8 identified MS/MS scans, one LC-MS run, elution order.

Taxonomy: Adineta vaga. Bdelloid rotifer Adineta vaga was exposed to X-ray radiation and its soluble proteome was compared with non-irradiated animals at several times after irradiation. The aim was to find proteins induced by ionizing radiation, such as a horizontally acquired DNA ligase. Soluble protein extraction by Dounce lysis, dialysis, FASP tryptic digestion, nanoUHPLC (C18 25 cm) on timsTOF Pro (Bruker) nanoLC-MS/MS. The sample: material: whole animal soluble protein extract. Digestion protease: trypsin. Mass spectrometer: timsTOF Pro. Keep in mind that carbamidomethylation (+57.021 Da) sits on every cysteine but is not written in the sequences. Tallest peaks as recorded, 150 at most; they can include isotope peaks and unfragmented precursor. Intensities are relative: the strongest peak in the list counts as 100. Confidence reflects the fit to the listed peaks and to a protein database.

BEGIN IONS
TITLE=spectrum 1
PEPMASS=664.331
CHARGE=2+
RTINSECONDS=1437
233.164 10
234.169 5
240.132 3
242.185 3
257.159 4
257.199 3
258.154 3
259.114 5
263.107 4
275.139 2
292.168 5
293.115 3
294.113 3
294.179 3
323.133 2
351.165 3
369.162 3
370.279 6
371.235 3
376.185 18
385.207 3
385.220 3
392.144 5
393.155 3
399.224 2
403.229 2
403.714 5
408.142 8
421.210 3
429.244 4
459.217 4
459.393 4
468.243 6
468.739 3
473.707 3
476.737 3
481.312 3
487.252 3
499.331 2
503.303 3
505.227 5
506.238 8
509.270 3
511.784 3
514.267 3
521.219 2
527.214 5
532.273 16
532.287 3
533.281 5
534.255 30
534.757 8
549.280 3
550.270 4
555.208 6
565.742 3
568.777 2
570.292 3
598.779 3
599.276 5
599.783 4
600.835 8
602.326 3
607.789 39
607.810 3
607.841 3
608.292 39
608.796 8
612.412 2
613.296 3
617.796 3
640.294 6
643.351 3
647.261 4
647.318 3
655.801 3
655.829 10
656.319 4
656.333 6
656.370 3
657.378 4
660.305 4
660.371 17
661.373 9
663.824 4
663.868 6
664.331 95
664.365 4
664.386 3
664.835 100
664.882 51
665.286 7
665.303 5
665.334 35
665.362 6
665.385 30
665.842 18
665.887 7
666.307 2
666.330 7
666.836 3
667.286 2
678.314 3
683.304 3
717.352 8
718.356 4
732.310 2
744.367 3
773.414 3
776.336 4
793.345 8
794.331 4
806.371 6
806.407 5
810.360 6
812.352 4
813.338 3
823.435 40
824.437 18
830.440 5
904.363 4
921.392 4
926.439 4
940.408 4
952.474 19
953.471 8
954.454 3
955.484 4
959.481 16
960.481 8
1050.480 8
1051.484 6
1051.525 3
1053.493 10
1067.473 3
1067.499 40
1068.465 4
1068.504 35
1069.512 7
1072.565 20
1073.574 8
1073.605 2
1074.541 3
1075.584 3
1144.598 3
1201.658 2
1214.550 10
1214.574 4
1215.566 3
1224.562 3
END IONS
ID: LFDEYKEQQK (0.99)
Formula: C60H90N14O20 | Calculated mass: 1326.6456 Da | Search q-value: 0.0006
Ion assignments:
664.835: parent²⁺ M+1
664.331: parent²⁺
823.435: y6
1067.499: y8
607.789: y9²⁺
608.292: y9²⁺ M+1
1068.504: y8 M+1
534.255: y8²⁺
952.474: y7
376.185: b3
824.437: y6 M+1
660.371: y5
532.273: y4
1053.493: b8
655.829: parent-NH3²⁺
233.164: a2
661.373: y5 M+1
408.142: internal DEY
534.757: y8²⁺ M+1
608.796: y9²⁺ M+2
953.471: y7 M+1
1050.480: y8-NH3
1069.512: y8 M+2
555.208: internal FDEY
656.333: parent-NH3²⁺ M+1
1051.484: y8-NH3 M+1
292.168: internal YK
533.281: y4 M+1
505.227: b4
599.276: y9-NH3²⁺
392.144: internal FDE
806.407: y6-NH3
403.714: y6-NH3²⁺
1214.574: y9
599.783: y9-NH3²⁺ M+1
257.159: y2-H2O
598.779: y9-H2O²⁺
385.220: y3-H2O
293.115: internal EY
476.737: y7²⁺
514.267: y4-H2O
421.210: internal EYK
643.351: y5-NH3
403.229: y3

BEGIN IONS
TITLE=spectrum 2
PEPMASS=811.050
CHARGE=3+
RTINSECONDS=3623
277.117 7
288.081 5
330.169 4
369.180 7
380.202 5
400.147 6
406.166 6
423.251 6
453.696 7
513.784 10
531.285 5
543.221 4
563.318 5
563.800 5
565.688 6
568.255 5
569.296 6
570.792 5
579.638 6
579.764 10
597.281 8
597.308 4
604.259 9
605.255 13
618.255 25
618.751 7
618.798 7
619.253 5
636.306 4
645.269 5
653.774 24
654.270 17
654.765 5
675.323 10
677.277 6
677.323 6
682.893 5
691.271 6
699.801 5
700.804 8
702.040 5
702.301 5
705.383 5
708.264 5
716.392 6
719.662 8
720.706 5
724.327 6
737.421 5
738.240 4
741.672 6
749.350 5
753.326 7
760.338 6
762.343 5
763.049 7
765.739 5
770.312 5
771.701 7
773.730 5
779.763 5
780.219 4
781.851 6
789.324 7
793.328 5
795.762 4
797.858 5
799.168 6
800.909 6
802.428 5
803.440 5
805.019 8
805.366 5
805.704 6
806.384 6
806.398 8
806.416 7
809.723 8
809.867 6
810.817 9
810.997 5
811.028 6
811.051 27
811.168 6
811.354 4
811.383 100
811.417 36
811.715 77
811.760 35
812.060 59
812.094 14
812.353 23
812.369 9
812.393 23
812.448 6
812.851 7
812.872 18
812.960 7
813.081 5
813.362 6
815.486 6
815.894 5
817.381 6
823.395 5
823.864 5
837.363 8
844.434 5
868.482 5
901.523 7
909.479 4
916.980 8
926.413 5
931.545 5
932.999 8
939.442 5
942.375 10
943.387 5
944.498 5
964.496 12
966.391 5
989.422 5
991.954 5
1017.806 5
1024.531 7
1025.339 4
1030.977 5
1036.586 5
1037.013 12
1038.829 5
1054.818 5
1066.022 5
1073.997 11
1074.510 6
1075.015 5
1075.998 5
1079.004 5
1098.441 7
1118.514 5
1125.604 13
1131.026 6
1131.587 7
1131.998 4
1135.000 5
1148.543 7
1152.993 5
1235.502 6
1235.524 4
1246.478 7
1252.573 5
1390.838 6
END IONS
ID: HFEEFFCTHAPLIENHFQK (0.90)
Formula: C113H155N29O30S | Calculated mass: 2430.1215 Da | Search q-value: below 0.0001
Ion assignments:
811.051: parent³⁺
618.255: b9²⁺
653.774: b10²⁺
654.270: b10²⁺ M+1
1125.604: y9
837.363: b6
618.751: b9²⁺ M+1
1098.441: b8
806.384: b13-H2O²⁺
1235.502: b9
619.253: b9²⁺ M+2
702.301: b11²⁺
543.221: b4

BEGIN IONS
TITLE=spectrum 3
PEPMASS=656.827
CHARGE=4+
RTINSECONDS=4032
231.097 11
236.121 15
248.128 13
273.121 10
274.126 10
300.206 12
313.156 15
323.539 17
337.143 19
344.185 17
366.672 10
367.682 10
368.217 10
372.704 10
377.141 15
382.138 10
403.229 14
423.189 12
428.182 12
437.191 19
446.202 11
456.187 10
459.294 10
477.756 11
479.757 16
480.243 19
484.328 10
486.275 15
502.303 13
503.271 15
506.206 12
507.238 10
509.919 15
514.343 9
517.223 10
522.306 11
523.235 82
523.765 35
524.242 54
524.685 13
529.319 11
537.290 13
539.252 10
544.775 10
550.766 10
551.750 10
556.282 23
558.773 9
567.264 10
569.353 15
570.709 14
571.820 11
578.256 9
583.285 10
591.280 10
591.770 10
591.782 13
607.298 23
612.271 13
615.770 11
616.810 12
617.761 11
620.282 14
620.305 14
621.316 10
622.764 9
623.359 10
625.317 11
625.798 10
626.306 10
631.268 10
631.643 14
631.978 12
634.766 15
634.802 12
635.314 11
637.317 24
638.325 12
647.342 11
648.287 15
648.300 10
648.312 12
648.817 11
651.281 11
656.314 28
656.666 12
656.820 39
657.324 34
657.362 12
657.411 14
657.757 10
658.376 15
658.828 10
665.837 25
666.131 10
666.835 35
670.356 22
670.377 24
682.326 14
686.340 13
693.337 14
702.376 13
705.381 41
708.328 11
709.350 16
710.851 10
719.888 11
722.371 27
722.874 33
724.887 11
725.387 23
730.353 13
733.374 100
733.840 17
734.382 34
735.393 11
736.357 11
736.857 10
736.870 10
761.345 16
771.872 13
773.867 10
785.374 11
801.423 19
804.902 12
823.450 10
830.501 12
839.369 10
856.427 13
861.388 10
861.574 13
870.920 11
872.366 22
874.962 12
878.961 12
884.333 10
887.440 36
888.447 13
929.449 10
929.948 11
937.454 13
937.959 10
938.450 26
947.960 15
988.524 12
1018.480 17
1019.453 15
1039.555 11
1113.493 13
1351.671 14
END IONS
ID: NRHDPLPQSIDGLYMSMLNHSAK (0.99)
Formula: C112H178N34O35S2 | Calculated mass: 2623.2635 Da | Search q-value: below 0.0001
Ion assignments:
733.374: b6
523.235: b4
524.242: b4 M+1
705.381: a6
656.820: parent⁴⁺
887.440: y8
734.382: b6 M+1
722.874: b13²⁺ M+1
722.371: b13²⁺
665.837: b12²⁺
637.317: b11²⁺
556.282: y5
1018.480: y9
733.840: y13²⁺
620.282: b5
591.782: y10²⁺ M+1
888.447: y8 M+1
937.454: y17-H2O²⁺
506.206: b4-NH3
785.374: y21³⁺
539.252: y5-NH3
591.280: y10²⁺
937.959: y17-H2O²⁺ M+1

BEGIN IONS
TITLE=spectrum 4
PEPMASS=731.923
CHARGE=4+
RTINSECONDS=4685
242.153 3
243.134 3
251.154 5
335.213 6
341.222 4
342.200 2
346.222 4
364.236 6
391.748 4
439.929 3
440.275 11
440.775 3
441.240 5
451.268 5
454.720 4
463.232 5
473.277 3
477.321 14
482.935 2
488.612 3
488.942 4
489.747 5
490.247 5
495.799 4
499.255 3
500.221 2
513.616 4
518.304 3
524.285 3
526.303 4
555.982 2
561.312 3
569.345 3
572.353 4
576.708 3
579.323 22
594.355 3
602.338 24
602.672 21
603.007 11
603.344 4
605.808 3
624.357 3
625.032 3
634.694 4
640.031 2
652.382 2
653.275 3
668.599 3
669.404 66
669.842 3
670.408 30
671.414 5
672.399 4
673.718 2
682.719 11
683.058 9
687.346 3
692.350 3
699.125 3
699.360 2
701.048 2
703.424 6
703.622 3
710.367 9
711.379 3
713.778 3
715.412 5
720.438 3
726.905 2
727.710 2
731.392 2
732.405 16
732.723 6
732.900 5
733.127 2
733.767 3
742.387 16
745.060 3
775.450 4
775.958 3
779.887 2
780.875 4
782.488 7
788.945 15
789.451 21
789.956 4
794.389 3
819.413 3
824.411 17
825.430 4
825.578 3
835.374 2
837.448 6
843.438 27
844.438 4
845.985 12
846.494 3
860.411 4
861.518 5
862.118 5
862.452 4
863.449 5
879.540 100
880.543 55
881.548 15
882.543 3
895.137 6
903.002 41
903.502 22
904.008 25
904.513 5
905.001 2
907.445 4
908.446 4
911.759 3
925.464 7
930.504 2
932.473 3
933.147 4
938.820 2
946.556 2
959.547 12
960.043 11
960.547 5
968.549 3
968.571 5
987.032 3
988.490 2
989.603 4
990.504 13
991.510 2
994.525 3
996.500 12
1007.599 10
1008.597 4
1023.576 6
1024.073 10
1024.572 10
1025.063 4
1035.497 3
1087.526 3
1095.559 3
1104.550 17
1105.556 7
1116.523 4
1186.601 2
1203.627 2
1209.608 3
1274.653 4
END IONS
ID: HLILPEKHPAPTELLDLQPLPVNALR (0.99)
Formula: C135H222N36O36 | Calculated mass: 2923.6647 Da | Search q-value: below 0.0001
Ion assignments:
879.540: y8
669.404: y6
880.543: y8 M+1
903.002: b16²⁺
670.408: y6 M+1
904.008: b16²⁺ M+2
602.338: b16³⁺
903.502: b16²⁺ M+1
789.451: b14²⁺ M+1
602.672: b16³⁺ M+1
881.548: y8 M+2
788.945: b14²⁺
477.321: b4
959.547: b17²⁺
960.043: b17²⁺ M+1
682.719: b18³⁺
603.007: b16³⁺ M+2
440.275: y8²⁺
1007.599: y9
1024.073: b18²⁺ M+1
1024.572: b18²⁺ M+2
683.058: b18³⁺ M+1
782.488: y7
1023.576: b18²⁺
703.424: b6
364.236: b3
968.571: b8
904.513: b16²⁺ M+3
960.547: b17²⁺ M+2
671.414: y6 M+2
251.154: b2
391.748: y7²⁺
789.956: b14²⁺ M+2
346.222: b3-H2O
603.344: b16³⁺ M+3
572.353: y5
495.799: y9-NH3²⁺
488.942: b13³⁺ M+1
526.303: b14³⁺
1008.597: y9 M+1
242.153: internal LQ
440.775: y8²⁺ M+1
473.277: y4
243.134: internal EL
488.612: b13³⁺
652.382: y6-NH3
342.200: internal LLD
640.031: b17³⁺

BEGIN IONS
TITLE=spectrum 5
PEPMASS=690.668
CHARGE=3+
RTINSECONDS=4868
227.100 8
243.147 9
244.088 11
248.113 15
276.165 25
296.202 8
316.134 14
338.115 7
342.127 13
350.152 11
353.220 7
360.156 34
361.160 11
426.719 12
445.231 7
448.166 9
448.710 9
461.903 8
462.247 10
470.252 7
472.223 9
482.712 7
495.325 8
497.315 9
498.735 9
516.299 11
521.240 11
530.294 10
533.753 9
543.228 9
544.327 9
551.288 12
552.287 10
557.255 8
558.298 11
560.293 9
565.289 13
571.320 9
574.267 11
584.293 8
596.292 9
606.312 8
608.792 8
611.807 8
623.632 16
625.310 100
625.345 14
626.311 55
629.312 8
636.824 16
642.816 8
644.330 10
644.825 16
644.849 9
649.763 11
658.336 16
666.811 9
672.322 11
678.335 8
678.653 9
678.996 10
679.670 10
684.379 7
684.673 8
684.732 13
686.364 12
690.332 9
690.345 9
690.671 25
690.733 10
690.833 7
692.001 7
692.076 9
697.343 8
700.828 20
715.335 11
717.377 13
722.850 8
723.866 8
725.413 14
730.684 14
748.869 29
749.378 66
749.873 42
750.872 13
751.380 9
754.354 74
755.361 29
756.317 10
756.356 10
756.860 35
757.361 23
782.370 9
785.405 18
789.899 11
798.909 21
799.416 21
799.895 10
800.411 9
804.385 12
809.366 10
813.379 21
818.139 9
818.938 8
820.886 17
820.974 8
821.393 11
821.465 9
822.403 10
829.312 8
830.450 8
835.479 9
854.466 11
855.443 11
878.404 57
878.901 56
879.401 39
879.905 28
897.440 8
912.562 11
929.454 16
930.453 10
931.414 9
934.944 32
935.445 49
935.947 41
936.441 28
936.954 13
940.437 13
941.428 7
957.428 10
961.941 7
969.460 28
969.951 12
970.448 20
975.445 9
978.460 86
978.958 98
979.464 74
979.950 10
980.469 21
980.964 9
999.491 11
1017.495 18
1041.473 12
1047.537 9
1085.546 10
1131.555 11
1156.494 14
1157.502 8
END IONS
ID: ISIDQLDKDTWEYWTR isolated at M+1 (0.90)
Formula: C94H137N23O30 | Calculated mass: 2067.9902 Da
Ion assignments:
625.310: y4
978.958: y15²⁺ M+1
978.460: y15²⁺
979.464: y15²⁺ M+2
754.354: y5
878.404: y13²⁺
878.901: y13²⁺ M+1
626.311: y4 M+1
935.445: y14²⁺ M+1
935.947: y14²⁺ M+2
879.401: y13²⁺ M+2
756.860: y11²⁺
934.944: y14²⁺
755.361: y5 M+1
936.441: y14²⁺ M+3
879.905: y13²⁺ M+3
969.460: y15-H2O²⁺
276.165: y2
757.361: y11²⁺ M+1
785.405: b7
820.886: y12²⁺
623.632: y14³⁺
658.336: b11²⁺
1156.494: y8
940.437: y6
565.289: b10²⁺
1041.473: y7
804.385: b13²⁺
521.240: y7²⁺
821.393: y12²⁺ M+1
462.247: y3
722.850: b12²⁺
1157.502: y8 M+1
684.673: parent-NH3³⁺
642.816: y9²⁺
296.202: b3-H2O

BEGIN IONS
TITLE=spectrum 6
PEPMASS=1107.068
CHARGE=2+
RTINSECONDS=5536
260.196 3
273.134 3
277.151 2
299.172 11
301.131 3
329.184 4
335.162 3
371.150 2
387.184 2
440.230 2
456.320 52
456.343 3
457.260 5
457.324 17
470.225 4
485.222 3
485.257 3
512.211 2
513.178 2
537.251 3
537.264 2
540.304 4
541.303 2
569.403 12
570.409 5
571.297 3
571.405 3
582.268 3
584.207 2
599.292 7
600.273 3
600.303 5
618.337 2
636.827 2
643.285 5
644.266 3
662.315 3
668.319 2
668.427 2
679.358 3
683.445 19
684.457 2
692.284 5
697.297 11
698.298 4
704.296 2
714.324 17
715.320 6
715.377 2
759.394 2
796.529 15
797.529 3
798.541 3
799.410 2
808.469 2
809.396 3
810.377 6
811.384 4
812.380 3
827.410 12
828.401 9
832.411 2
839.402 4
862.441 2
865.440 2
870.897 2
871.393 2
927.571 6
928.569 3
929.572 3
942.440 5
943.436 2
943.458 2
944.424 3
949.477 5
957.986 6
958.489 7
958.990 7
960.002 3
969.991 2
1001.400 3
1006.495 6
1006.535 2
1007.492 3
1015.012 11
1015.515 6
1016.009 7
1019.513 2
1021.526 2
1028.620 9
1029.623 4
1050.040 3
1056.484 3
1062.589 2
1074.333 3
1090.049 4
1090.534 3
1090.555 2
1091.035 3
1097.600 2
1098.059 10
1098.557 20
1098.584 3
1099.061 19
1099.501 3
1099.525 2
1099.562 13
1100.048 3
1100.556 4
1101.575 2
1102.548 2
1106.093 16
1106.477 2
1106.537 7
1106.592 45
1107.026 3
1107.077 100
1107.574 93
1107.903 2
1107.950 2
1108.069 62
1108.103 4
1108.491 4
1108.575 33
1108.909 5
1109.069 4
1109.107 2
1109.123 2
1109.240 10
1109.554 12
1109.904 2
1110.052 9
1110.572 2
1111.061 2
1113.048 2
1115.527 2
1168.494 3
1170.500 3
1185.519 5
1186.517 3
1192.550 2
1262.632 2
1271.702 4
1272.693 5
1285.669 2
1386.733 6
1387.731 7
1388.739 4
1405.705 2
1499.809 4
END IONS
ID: AINWNDIDNETMLNLPVLK (0.99)
Formula: C98H157N25O31S | Calculated mass: 2212.1198 Da | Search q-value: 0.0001
Ion assignments:
456.320: y4
1098.557: parent-NH3²⁺
683.445: y6
1099.061: parent-NH3²⁺ M+1
457.324: y4 M+1
714.324: b6
796.529: y7
1099.562: parent-NH3²⁺ M+2
827.410: b7
569.403: y5
1015.012: y17²⁺
299.172: b3
697.297: b6-NH3
1098.059: parent-H2O²⁺
1028.620: y9
1016.009: y17²⁺ M+2
599.292: b5
958.489: y16²⁺ M+1
958.990: y16²⁺ M+2
1387.731: y12 M+1
1386.733: y12
927.571: y8
1006.495: y17-NH3²⁺
810.377: b7-NH3
1015.515: y17²⁺ M+1
957.986: y16²⁺
942.440: b8
949.477: y16-NH3²⁺
457.260: a4
570.409: y5 M+1
1185.519: b10
1271.702: y11
1388.739: y12 M+2
1499.809: y13
811.384: b7-NH3 M+1
698.298: b6-NH3 M+1
1029.623: y9 M+1
260.196: y2
809.396: b7-H2O
301.131: internal NW
1186.517: b10 M+1
929.572: y8 M+2
582.268: b5-NH3
797.529: y7 M+1
1168.494: b10-NH3
928.569: y8 M+1
571.297: a5
485.257: b4
1056.484: b9
273.134: internal NW-CO
799.410: y14-NH3²⁺
943.436: b8 M+1

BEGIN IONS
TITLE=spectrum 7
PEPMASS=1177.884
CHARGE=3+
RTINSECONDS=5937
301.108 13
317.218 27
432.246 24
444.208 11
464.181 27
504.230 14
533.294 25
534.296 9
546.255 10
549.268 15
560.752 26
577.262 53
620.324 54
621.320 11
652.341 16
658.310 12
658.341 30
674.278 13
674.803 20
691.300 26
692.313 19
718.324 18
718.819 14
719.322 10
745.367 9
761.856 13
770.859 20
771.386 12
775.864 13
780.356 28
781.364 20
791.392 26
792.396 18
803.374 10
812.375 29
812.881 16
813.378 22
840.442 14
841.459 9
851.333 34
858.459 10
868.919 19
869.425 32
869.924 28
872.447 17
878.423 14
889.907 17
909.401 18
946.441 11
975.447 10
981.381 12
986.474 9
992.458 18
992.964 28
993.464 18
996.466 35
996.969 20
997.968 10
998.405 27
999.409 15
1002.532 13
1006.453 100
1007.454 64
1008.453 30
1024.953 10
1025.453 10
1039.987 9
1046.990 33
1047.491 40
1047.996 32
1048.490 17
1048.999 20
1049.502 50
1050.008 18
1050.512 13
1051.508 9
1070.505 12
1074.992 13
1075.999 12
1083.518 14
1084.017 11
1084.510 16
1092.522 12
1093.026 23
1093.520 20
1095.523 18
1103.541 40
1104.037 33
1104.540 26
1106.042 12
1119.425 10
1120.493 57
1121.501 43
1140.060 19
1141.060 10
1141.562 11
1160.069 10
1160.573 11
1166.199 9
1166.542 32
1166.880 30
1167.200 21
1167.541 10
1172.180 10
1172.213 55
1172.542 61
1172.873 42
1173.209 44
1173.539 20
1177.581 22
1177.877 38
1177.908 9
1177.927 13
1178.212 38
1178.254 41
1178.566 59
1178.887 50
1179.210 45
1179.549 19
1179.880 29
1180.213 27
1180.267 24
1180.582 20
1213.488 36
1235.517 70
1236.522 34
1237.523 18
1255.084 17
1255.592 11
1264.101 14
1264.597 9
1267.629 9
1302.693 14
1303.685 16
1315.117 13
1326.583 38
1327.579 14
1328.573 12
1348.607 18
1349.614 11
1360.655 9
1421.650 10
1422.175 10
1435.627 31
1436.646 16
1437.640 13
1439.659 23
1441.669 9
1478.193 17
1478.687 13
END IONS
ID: ANDYINCFNTLLTTLNDLSLDNPECSTDIGK (0.99)
Formula: C149H235N39O56S2 | Calculated mass: 3530.6181 Da | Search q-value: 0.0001
Ion assignments:
1006.453: y9
1235.517: y11
1007.454: y9 M+1
1172.542: parent-NH3³⁺ M+1
1120.493: y10
1172.213: parent-NH3³⁺
620.324: y6
577.262: b5
1173.209: parent-NH3³⁺ M+3
1121.501: y10 M+1
1172.873: parent-NH3³⁺ M+2
1047.491: y19²⁺ M+1
1103.541: y20²⁺
1326.583: b11
1178.212: parent³⁺ M+1
1177.877: parent³⁺
1213.488: b10
996.466: y18²⁺
1236.522: y11 M+1
851.333: b7
1046.990: y19²⁺
1104.037: y20²⁺ M+1
1047.996: y19²⁺ M+2
1435.627: y13
1008.453: y9 M+2
780.356: y7
998.405: b8
317.218: y3
464.181: b4
560.752: y10²⁺
691.300: b6
1104.540: y20²⁺ M+2
533.294: y5
432.246: y4
1439.659: b12
781.364: y7 M+1
674.803: y12²⁺
996.969: y18²⁺ M+1
718.324: y13²⁺
1348.607: y12
909.401: y8
1237.523: y11 M+2
1048.490: y19²⁺ M+3
1478.193: y26²⁺
549.268: a5
999.409: b8 M+1
718.819: y13²⁺ M+1
1327.579: b11 M+1
674.278: b6-NH3
1478.687: y26²⁺ M+1
981.381: b8-NH3
1328.573: b11 M+2
1160.573: y21²⁺ M+1
444.208: internal TLND
1349.614: y12 M+1
719.322: y13²⁺ M+2
1421.650: b12-H2O
1160.069: y21²⁺
534.296: y5 M+1
1267.629: y23²⁺

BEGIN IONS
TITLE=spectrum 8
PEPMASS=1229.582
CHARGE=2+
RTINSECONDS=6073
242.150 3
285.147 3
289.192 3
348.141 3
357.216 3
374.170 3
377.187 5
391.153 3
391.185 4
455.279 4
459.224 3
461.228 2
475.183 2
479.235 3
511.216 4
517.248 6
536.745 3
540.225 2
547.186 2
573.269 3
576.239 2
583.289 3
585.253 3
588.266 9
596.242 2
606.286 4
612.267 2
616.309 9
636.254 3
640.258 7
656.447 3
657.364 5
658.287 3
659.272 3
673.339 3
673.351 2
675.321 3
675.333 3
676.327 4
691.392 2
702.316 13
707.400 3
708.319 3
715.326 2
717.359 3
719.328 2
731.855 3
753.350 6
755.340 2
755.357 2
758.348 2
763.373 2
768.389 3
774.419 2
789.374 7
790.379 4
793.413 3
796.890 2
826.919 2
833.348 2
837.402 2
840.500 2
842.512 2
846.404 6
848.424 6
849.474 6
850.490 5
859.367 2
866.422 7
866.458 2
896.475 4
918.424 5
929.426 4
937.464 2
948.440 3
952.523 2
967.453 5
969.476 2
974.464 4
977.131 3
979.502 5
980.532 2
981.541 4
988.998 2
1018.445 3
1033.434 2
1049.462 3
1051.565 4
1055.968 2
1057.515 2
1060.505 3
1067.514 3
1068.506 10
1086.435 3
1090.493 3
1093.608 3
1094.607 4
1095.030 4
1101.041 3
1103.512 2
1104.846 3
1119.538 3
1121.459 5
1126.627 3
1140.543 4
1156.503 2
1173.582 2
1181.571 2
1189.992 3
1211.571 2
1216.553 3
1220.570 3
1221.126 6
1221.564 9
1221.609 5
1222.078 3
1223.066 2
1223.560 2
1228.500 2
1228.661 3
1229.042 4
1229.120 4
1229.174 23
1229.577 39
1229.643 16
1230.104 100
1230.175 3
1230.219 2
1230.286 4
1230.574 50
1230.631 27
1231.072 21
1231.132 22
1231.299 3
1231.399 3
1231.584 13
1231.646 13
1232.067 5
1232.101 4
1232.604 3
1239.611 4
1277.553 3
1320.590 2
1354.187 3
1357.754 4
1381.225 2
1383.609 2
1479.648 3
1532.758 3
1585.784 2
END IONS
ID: IDFTEFLLAMDLMENGNLDEK (0.99)
Formula: C108H168N24O37S2 | Calculated mass: 2457.1444 Da | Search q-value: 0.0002
Ion assignments:
1229.577: parent²⁺
588.266: b5-H2O
866.422: b7
789.374: y7
848.424: b7-H2O
753.350: b6
918.424: y8
979.502: b8
391.185: y3
790.379: y7 M+1
606.286: b5
1479.648: y13
675.333: y6
459.224: b4-H2O
1277.553: y11
1049.462: y9
573.269: y10-NH3²⁺
1220.570: parent-H2O²⁺